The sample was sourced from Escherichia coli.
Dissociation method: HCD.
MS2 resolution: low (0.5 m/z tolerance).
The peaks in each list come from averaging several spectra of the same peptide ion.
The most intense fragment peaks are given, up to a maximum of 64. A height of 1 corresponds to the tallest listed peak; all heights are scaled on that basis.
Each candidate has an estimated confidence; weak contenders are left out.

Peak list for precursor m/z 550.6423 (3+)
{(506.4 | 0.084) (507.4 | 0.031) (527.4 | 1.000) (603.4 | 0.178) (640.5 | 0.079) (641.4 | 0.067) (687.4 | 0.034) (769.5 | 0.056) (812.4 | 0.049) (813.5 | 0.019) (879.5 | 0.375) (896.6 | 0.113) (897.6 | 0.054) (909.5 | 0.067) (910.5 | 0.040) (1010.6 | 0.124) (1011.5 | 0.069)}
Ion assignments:
ion	m/z
y5+	527.4
y6+ +I	640.5
y8+ +QQ	896.6
b9+	1010.6
y8-NH3+	879.5
y8+ iso1	897.6
b9+ iso1	1011.5
Rank 1: TPSFAHLQQIPAAIR, probability 0.90
PTMs: none
Intensity explained: 74%
Backbone bonds with an ion: 3 of 14
Protein: NADH-quinone oxidoreductase subunit C/D (nuoC, P33599)
Protein's organism: Escherichia coli
Residues whose order the peaks leave open: T1-L7, P11-R15